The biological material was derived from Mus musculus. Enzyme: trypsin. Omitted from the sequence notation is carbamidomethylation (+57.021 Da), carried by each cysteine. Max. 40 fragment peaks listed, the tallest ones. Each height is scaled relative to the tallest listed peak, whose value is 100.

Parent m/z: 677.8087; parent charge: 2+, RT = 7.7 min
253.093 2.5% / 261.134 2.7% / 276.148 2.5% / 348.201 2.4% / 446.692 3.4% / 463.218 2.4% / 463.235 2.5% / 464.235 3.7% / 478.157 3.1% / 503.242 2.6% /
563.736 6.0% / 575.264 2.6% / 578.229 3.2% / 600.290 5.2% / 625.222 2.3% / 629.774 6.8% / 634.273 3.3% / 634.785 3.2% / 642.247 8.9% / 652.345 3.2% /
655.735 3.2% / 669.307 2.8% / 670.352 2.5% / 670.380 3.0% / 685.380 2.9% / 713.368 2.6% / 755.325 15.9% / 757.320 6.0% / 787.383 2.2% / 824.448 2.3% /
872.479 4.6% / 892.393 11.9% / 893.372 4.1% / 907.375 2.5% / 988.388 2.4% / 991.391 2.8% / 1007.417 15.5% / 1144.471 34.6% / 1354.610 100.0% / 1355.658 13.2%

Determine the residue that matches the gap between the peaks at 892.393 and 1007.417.
The match is aspartate (D): gap 115.024, residue mass 115.027.

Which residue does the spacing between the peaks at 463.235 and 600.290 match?
The distance between the peaks is 137.055, which fits the residue mass of histidine (H), 137.059.

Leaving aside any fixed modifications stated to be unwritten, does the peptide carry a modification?
No modification to report.

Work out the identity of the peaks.
y4: 642.247
y5: 755.325
y6: 892.393
y6^2: 446.692
y7: 1007.417
y8: 1144.471
b3: 348.201
b4: 463.235
b5: 600.290
b6: 713.368
y3-17: 478.157
y4-17: 625.222
y8-18^2: 563.736
a6: 685.380
parent-17^2: 669.307
parent: 1354.610

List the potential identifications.
PIHDHIFCCR
Reliability: 0.99

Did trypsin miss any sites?
None.

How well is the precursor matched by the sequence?
Calculated m/z 677.8108 implies an error of -3.1 ppm.